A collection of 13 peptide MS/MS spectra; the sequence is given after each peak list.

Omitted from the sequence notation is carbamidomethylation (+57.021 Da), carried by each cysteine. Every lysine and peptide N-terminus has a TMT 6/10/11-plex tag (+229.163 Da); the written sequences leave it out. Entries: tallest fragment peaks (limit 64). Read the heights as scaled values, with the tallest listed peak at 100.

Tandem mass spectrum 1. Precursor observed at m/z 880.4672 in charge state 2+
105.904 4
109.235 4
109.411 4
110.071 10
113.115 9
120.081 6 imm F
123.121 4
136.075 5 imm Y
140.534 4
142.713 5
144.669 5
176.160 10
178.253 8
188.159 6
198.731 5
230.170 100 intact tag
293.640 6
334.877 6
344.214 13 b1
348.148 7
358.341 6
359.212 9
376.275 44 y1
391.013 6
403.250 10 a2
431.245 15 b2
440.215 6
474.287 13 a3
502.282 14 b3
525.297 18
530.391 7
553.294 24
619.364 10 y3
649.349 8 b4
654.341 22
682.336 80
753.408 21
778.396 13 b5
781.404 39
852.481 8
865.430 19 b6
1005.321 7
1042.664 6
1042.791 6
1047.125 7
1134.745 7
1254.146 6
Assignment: NSAFESLYQDK 99%
Modifications: only the fixed ones
Molecular formula: C73[13C]8H124N16[15N]2O25
Mass error: +0.2 ppm
Share of listed intensity explained: 41%
Organism: Homo sapiens
Residues whose order the peaks leave open: L7-Y8, Q9-D10

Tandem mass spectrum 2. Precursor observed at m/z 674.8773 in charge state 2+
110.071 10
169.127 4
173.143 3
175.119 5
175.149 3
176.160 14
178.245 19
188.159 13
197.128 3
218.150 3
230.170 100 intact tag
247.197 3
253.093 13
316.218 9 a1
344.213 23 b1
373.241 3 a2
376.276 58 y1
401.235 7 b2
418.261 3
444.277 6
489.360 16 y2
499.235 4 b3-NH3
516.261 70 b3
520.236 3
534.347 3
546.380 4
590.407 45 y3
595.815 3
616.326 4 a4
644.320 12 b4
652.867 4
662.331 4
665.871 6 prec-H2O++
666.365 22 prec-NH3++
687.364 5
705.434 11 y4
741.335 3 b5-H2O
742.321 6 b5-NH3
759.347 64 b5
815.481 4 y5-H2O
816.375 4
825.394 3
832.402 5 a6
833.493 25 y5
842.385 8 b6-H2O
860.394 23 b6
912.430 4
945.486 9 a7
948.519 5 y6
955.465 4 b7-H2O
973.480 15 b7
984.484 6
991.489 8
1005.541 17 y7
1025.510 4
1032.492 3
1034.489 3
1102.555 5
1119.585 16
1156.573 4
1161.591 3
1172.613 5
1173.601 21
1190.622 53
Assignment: NGDQDTLK 99%
Modifications: only the fixed ones
Molecular formula: C51[13C]8H99N13[15N]2O20
Mass error: +0.0 ppm
Share of listed intensity explained: 68%
Organism: Homo sapiens
Residues whose order the peaks leave open: none

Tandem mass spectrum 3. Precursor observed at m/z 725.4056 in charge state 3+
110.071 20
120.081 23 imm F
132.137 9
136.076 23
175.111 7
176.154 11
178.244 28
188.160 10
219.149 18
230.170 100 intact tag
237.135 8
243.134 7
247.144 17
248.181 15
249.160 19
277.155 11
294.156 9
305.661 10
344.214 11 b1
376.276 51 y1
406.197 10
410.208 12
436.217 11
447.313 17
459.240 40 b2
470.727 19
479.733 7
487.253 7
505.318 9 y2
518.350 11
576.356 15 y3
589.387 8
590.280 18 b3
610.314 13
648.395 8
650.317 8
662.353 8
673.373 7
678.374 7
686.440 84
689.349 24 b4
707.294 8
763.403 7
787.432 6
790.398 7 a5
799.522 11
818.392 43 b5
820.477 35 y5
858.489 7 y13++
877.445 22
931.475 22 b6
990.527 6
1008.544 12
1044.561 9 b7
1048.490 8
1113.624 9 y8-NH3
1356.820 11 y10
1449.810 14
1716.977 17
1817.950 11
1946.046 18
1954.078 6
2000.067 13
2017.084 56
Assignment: NDMVELLGPRPFAEK 99%
Modifications: only the fixed ones
Molecular formula: C92[13C]8H162N22[15N]2O27S
Mass error: -1.0 ppm
Share of listed intensity explained: 39%
Organism: Homo sapiens
Residues whose order the peaks leave open: G8-R10, P11-F12

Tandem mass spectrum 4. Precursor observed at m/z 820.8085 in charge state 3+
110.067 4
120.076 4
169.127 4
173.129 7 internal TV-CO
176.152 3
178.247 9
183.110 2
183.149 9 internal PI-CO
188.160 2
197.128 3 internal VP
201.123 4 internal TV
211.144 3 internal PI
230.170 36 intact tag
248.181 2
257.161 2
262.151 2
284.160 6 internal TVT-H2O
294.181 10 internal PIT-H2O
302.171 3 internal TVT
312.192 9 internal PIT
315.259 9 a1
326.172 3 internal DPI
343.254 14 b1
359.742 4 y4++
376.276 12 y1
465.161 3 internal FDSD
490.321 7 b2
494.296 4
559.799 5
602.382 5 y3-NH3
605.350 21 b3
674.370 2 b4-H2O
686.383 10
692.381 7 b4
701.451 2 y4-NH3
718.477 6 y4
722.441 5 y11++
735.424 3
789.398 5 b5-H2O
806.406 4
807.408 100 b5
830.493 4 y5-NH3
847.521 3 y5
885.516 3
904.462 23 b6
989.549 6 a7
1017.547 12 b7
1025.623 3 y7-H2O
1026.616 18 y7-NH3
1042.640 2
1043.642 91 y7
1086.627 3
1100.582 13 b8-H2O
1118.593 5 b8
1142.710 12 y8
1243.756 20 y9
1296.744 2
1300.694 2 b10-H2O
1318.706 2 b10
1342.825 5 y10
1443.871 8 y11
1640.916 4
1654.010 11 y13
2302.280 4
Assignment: LFDSDPITVTVPVEVSRK 99%
Modifications: only the fixed ones
Molecular formula: C106[13C]8H188N24[15N]2O33
Mass error: -0.2 ppm
Share of listed intensity explained: 87%
Organism: Homo sapiens
Residues whose order the peaks leave open: P12-V13, V15-R17

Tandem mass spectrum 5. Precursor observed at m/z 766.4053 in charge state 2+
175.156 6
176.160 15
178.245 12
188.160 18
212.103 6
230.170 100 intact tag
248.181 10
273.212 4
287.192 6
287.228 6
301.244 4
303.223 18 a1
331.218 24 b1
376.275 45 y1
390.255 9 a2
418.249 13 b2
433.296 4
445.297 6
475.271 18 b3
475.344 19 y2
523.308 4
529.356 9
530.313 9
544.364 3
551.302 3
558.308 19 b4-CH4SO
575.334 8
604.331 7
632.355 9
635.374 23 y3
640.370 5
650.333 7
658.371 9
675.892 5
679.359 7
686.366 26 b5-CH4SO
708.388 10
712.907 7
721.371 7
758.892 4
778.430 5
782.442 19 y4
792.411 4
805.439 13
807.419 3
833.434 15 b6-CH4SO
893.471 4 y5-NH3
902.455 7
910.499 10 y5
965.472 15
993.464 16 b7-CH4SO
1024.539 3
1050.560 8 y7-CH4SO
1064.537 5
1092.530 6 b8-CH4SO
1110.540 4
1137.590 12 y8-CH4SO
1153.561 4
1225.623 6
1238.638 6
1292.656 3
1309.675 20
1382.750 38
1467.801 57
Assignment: TSGM(ox)QFCVK 99%
Modifications: oxidation on M4
Molecular formula: C60[13C]8H112N14[15N]2O19S2
Mass error: +1.3 ppm
Share of listed intensity explained: 50%
Organism: Homo sapiens
Residues whose order the peaks leave open: none

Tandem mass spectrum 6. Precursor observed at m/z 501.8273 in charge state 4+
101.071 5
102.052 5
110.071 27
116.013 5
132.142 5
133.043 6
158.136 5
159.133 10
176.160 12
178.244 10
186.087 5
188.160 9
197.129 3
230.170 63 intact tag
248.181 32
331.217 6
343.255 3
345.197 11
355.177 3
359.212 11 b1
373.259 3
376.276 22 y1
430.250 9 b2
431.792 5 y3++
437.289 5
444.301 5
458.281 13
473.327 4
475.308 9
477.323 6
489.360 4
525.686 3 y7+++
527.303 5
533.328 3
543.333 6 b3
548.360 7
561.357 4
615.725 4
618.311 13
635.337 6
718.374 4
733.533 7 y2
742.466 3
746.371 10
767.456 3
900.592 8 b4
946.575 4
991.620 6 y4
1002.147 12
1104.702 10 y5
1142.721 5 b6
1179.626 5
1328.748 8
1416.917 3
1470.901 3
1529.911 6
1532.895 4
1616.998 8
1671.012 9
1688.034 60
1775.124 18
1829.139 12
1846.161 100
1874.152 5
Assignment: EALKLEEKK 90%
Modifications: only the fixed ones
Molecular formula: C80[13C]16H166N16[15N]4O24
Mass error: -0.1 ppm
Share of listed intensity explained: 23%
Organism: Homo sapiens
Residues whose order the peaks leave open: none

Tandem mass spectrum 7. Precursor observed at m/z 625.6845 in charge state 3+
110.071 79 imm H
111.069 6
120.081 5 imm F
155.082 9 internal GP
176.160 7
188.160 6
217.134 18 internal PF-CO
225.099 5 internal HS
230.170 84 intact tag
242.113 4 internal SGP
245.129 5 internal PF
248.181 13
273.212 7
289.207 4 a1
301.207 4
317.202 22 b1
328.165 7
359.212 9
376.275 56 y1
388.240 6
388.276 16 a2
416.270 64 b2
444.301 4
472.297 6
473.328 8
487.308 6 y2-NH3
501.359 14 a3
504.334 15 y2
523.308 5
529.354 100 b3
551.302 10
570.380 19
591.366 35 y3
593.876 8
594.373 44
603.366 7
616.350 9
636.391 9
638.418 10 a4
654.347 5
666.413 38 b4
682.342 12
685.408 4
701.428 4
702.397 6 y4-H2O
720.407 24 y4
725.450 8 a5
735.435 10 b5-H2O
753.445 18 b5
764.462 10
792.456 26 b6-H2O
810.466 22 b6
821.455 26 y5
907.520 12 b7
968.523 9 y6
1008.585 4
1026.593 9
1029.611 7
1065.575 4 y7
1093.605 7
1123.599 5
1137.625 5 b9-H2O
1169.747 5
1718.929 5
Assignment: SVIHSGPFTESQK 99%
Modifications: only the fixed ones
Molecular formula: C78[13C]8H137N19[15N]2O25
Mass error: +0.7 ppm
Share of listed intensity explained: 74%
Organism: Homo sapiens
Residues whose order the peaks leave open: none

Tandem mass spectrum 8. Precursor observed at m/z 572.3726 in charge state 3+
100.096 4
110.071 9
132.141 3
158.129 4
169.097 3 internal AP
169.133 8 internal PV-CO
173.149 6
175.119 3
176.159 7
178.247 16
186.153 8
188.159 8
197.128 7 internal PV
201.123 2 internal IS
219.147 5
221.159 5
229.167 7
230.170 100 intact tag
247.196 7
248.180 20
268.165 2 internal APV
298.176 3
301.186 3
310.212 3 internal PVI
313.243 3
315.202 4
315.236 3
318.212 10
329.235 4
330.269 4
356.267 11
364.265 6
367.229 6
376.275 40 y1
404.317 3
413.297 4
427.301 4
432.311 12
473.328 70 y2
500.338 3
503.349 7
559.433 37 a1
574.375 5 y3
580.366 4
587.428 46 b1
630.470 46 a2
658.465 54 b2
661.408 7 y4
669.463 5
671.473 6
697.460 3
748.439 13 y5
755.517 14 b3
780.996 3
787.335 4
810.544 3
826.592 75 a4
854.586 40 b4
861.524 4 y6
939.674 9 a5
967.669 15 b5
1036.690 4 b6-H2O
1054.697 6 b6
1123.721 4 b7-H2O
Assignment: KAPVISSTPK 99%
Modifications: only the fixed ones
Molecular formula: C70[13C]12H142N15[15N]3O20
Mass error: -0.1 ppm
Share of listed intensity explained: 73%
Organism: Homo sapiens
Residues whose order the peaks leave open: none

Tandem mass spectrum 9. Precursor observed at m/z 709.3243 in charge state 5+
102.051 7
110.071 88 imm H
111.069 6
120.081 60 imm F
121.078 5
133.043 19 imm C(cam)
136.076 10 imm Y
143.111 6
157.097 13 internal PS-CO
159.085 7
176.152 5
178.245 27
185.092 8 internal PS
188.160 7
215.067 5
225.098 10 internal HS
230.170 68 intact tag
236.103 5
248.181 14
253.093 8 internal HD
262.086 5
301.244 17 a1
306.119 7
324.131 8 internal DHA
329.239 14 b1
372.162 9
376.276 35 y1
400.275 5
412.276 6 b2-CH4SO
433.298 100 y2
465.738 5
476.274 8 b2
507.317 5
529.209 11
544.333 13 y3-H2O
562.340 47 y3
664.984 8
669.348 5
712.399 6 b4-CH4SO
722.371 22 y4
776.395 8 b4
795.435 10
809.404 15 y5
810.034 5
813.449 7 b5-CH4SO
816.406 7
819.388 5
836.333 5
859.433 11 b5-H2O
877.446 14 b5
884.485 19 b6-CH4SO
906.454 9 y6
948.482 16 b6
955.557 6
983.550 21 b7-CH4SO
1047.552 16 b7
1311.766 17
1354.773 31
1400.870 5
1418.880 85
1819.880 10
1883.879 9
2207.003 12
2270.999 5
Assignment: VM(ox)WNTAVHSEFM(ox)HDHADYGFPSCEGK 90%
Modifications: oxidation on M2 and oxidation on M12
Molecular formula: C150[13C]8H226N38[15N]2O47S3
Mass error: -1.2 ppm
Share of listed intensity explained: 65%
Organism: Homo sapiens
Residues whose order the peaks leave open: W3-N4, H8-F20

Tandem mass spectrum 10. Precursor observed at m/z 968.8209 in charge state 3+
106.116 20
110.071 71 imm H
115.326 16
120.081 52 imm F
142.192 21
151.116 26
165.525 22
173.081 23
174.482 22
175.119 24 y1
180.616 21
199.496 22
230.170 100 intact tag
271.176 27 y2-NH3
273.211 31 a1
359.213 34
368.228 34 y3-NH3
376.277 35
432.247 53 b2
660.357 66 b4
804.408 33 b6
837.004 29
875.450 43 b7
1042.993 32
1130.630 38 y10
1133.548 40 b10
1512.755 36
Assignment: AMIDSGASGNFIDHEYVAQNGIPLR 90%
Modifications: only the fixed ones
Molecular formula: C124[13C]4H199N34[15N]O40S
Mass error: -1.0 ppm
Share of listed intensity explained: 63%
Organism: Homo sapiens
Residues whose order the peaks leave open: A1-M2, I3-D4, S5-G6, S8-N10, F11-E15, Y16-L24

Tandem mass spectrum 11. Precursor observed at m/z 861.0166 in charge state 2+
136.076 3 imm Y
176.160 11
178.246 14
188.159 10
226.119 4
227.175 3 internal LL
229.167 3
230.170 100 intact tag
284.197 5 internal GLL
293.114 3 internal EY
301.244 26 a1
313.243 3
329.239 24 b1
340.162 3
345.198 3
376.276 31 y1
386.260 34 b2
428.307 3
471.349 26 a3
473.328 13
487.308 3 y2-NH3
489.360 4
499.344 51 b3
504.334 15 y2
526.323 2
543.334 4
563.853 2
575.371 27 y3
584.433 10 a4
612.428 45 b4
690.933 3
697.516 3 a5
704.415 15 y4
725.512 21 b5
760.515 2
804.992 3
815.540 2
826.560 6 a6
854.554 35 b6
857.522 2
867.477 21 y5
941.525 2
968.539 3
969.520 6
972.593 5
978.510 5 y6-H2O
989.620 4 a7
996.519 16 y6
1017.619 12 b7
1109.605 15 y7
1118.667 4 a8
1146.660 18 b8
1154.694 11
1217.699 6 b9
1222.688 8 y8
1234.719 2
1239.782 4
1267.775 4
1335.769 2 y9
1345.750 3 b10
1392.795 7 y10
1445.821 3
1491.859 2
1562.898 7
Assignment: VGLLLEYEAQK 99%
Modifications: only the fixed ones
Molecular formula: C74[13C]8H135N15[15N]2O22
Mass error: +0.6 ppm
Share of listed intensity explained: 81%
Organism: Homo sapiens
Residues whose order the peaks leave open: none

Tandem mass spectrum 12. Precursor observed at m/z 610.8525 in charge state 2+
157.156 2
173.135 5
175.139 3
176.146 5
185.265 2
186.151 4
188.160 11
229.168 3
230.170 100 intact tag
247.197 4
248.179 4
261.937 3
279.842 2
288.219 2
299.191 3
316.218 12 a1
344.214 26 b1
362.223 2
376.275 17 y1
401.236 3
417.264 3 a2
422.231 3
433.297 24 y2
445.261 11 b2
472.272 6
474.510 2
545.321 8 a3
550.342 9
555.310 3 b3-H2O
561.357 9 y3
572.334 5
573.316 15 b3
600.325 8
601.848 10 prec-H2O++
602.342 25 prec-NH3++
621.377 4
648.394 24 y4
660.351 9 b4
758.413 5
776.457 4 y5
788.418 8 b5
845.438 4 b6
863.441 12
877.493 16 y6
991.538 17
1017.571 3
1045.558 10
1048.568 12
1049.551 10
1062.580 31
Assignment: NTQSQGK 99%
Modifications: only the fixed ones
Molecular formula: C45[13C]8H91N13[15N]2O17
Mass error: -1.8 ppm
Share of listed intensity explained: 63%
Organism: Homo sapiens
Residues whose order the peaks leave open: none

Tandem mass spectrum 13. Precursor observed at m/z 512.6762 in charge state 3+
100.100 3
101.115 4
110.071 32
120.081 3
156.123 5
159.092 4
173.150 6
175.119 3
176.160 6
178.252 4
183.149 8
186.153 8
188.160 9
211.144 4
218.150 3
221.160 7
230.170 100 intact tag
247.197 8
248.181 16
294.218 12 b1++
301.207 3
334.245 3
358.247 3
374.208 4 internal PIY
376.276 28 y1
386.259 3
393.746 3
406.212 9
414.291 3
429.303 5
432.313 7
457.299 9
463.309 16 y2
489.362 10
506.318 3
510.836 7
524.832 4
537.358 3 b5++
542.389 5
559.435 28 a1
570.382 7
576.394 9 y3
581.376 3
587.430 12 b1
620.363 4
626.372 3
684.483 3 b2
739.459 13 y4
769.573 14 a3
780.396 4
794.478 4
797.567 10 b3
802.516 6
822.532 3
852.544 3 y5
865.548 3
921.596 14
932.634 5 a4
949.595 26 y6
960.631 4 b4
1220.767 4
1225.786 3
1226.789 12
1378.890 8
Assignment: KPIYLSK 99%
Modifications: only the fixed ones
Molecular formula: C65[13C]12H129N12[15N]3O16
Mass error: +0.8 ppm
Share of listed intensity explained: 50%
Organism: Homo sapiens
Residues whose order the peaks leave open: none

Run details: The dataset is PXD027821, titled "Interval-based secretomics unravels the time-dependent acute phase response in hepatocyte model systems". Organism: Homo sapiens. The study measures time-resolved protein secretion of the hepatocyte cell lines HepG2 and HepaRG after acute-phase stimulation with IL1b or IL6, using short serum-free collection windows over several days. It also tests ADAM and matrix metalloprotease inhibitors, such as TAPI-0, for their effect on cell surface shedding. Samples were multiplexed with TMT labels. Secretomes dried, processed by SP3, digested with trypsin/LysC, TMT-labelled, pooled, high-pH reversed-phase fractionated into 8 fractions; nanoLC C18 50 cm, DDA on Q Exactive Plus or Orbitrap Fusion Lumos. Proteins were digested with trypsin.